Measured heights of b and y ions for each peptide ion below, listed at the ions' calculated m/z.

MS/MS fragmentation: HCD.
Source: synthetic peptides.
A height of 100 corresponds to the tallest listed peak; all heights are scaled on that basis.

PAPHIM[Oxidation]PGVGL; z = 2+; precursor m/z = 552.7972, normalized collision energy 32
132.1019	60	y1
169.0972	27	b2
189.1234	100	y2
288.1918	11	y3
332.1678	8	b6^2
403.2088	8	b4
409.2049	80	b8^2
442.2660	83	y5
458.7391	26	b9^2
487.2498	39	b10^2
516.2929	15	b5
589.3014	17	y6
663.3283	43	b6
817.4025	31	b8
916.4709	46	b9
973.4924	31	b10

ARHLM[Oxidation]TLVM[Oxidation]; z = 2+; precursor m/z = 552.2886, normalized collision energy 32
166.0532	100	y1
228.1455	5	b2
239.6479	2	b4^2
265.1216	49	y2
313.1656	23	b5^2
363.6894	62	b6^2
365.2044	5	b3
378.2057	2	y3
420.2314	19	b7^2
469.7657	5	b8^2
478.2885	12	b4
625.3239	12	b5
726.3716	28	b6
839.4556	40	b7
938.5240	23	b8

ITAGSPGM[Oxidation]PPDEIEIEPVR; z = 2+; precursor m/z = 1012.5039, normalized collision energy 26
175.1190	3	y1
215.1390	2	b2
343.1976	2	b4
371.2401	14	y3
430.2296	7	b5
500.2827	9	y4
584.3038	3	b7
613.3668	3	y5
647.3379	10	y11^2
720.8556	2	y12^2
731.3392	37	b8
742.4094	6	y6
797.8927	100	y14^2
841.4087	12	y15^2
855.4935	3	y7
869.9194	8	y16^2
905.4380	11	y17^2
955.9619	4	y18^2
984.5360	6	y8
1099.5630	2	y9
1196.6157	4	y10
1293.6685	89	y11
1440.7039	2	y12
1497.7253	2	y13
1594.7781	12	y14

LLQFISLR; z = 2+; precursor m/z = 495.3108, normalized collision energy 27
175.1190	6	y1
227.1754	30	b2
244.6632	3	y4^2
288.2030	5	y2
355.2340	15	b3
375.2350	31	y3
382.2267	11	y6^2
438.7687	5	y7^2
488.3191	27	y4
502.3024	4	b4
635.3875	72	y5
763.4461	100	y6
876.5302	9	y7

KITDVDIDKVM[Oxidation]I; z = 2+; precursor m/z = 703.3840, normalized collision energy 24
242.1863	26	b2
279.1373	48	y2
343.2340	11	b3
378.2057	14	y3
458.2609	34	b4
506.3007	18	y4
557.3293	30	b5
564.3190	14	b10^2
621.3276	21	y5
637.8367	100	b11^2
639.3365	5	y11^2
672.3563	27	b6
734.4117	27	y6
785.4404	24	b7
849.4387	49	y7
900.4673	20	b8
948.5070	33	y8
1028.5623	22	b9
1063.5339	18	y9
1127.6306	40	b10
1164.5817	94	y10
1277.6658	27	y11

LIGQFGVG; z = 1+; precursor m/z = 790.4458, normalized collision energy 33
175.1077	21	y2
227.1754	100	b2
232.1292	6	y3
284.1969	22	b3
379.1976	45	y4
412.2554	52	b4
507.2562	6	y5
559.3239	27	b5
564.2776	7	y6
616.3453	12	b6
677.3617	5	y7
715.4138	13	b7

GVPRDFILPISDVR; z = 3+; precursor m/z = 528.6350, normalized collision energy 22
157.0972	2	b2
274.1874	11	y2
343.6952	78	y6^2
389.2143	1	y3
393.2189	8	b7^2
400.2372	16	y7^2
449.7609	13	b8^2
476.2463	11	y4
498.2873	6	b9^2
589.3304	8	y5
672.3464	4	b6
686.3832	100	y6
714.4039	14	y12^2
785.4304	42	b7
799.4672	17	y7
898.5145	38	b8

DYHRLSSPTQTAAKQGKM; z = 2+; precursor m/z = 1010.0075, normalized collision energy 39
278.1533	83	y2
335.1747	73	y3
416.1565	77	b3
463.2333	79	y4
529.2567	38	b9^2
572.2576	100	b4
591.3283	85	y5
593.2860	73	b10^2
643.8098	53	b11^2
662.3654	36	y6
679.3284	21	b12^2
685.3416	38	b5
714.8469	23	b13^2
733.4025	27	y7
772.3737	53	b6
778.8944	17	b14^2
842.9237	45	b15^2
859.4057	88	b7
871.4344	38	b16^2
935.4819	24	b17^2
952.4940	14	y17^2
1057.5061	48	b9
1185.5647	33	b10
1286.6124	33	b11
1357.6495	38	b12
1428.6866	30	b13